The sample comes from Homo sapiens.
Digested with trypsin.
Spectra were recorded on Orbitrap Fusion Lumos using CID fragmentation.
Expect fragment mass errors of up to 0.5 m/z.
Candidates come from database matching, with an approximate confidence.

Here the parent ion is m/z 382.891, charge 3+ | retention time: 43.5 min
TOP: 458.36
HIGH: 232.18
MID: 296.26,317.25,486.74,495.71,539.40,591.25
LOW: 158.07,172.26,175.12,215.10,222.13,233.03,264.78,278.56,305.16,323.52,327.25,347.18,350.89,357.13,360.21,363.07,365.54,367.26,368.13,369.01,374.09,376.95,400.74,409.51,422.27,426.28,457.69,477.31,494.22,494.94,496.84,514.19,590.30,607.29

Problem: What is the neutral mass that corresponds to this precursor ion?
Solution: Evaluating 3 × (m/z − 1.00728) gives 1145.651 Da.

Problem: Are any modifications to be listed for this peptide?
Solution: Yes, the peptide has a TMT 6/10/11-plex tag on the N-terminus.

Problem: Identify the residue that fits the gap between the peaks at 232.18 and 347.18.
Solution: A gap of 115.00 fits aspartate (D), residue mass 115.03.

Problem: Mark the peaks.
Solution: 458.36 (b6 2+), 232.18 (y2), 539.40 (b3-NH3), 296.26 (y5 2+), 591.25 (y5), 486.74 (b7 2+), 426.28 (b2-NH3), 400.74 (b5 2+), 494.22 (y4), 347.18 (y3), 215.10 (y2-NH3), 222.13 (b2 2+), 175.12 (y1)

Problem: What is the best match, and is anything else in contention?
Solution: [+229.1629]-RGLPFDGR
Certainty: 99%

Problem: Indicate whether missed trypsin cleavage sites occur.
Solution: Total missed: 1 (after R1).

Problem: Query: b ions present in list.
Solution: b2, b5, b6 and b7.

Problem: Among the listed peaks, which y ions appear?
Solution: y1, y2, y3, y4 and y5.